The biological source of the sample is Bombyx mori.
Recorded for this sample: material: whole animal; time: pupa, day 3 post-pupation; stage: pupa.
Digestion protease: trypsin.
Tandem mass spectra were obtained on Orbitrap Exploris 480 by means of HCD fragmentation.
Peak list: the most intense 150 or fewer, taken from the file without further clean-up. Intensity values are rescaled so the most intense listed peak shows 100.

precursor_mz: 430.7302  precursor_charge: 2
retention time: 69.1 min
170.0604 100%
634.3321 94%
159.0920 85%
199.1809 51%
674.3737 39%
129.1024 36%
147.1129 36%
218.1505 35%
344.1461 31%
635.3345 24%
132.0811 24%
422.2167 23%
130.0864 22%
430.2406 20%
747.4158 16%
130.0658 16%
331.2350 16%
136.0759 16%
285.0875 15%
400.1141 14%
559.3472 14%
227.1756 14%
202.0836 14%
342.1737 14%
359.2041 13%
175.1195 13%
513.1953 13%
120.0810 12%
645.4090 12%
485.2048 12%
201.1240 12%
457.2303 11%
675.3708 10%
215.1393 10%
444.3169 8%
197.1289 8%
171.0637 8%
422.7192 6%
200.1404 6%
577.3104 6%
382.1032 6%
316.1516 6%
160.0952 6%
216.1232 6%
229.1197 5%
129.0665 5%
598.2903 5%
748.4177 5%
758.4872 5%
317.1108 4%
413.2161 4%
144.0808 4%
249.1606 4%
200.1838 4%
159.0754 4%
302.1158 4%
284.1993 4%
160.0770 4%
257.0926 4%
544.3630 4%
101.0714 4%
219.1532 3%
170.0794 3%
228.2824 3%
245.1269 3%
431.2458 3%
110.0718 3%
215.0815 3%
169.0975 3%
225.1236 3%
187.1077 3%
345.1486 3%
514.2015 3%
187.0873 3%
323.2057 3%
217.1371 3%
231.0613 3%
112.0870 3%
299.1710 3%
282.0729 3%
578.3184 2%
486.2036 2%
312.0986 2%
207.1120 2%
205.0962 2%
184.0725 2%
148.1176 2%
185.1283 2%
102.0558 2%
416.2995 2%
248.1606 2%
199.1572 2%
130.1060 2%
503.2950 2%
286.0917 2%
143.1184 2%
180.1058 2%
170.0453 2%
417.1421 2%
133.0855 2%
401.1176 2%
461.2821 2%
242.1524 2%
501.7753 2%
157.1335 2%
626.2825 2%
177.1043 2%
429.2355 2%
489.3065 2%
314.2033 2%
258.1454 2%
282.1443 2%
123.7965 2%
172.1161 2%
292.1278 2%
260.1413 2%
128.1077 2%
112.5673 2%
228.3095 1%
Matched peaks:
- y1, 147.1129
- y2, 218.1505
- y3, 331.2350
- y4, 444.3169
- y5, 559.3472
- y6, 674.3737
- b2, 302.1158
- b3, 417.1421
- y1-H2O, 129.1024
- y1-NH3, 130.0864
- y2-H2O, 200.1404
- y2-NH3, 201.1240
- p-NH3^2, 422.2167
- DDL internal, 344.1461
- DDLL internal, 457.2303
- imm W, 159.0920
- y1-H2O 13C, 130.1060
- y1 13C, 148.1176
- imm W 13C, 160.0952
- y2 13C, 219.1532
- DDL internal 13C, 345.1486
- p-NH3^2 13C, 422.7192
- y6 13C, 675.3708
Possible sequences: {"WDDLLAK": "99%"}
Elemental formula: C40H61N9O12 | Explained intensity: 36% | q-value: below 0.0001